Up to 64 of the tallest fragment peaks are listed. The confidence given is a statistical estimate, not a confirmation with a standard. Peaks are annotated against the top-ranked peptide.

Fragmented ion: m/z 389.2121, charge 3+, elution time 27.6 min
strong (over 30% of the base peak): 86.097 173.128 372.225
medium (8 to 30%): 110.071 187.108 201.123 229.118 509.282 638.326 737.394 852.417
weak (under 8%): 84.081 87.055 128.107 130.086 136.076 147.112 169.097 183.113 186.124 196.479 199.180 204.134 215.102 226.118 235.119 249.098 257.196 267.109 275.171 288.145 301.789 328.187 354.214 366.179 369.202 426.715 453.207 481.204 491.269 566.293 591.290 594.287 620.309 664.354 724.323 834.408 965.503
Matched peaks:
y1 +K	147.112
y2 +G	204.134
y3 +A	275.171
y4 +P	372.225
y5 +H	509.282
y6 +E	638.326
y7 +V	737.394
y7(2+)	369.202
y8 +D	852.417
y8(2+)	426.715
y9 +L	965.503
b2 +SL	201.123
y1-NH3	130.086
y2-H2O	186.124
y2-NH3	187.108
y4-H2O	354.214
y6-H2O	620.309
y8-H2O	834.408
b2-H2O	183.113
a2	173.128
internal PA	169.097
internal DV	215.102
internal PAG	226.118
internal LD	229.118
internal HP	235.119
internal EH-H2O	249.098
internal EH	267.109
internal LDV	328.187
internal VEH	366.179
internal DVEH	481.204
imm K-NH3	84.081
imm L/I	86.097
imm H	110.071
Proposed peptides: {"SLLDVEHPAGK": "99%"}
Modified residues: none
Formula: C51H84N14O17
Calculated monoisotopic mass: 1164.6139 Da
Error: +0.5 ppm
Share of listed intensity explained: 90%
Source protein: T-complex protein 1 subunit alpha (SMACR_01159, A0A8S8ZE46)
Residues: 63-73
Cleavage: one end was not made by the enzyme
Order not shown by the fragments: S1-L2

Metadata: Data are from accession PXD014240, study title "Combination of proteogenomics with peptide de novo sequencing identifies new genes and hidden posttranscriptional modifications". Taxonomy: Sordaria macrospora. Experimental condition: strain: R19027 (wild type); genotype: wild type; genome: PRJNA391581; material: mycelium; time: 7 days; medium: BMM liquid medium; method: trypsin digestion, pH 8. Cleaved with trypsin.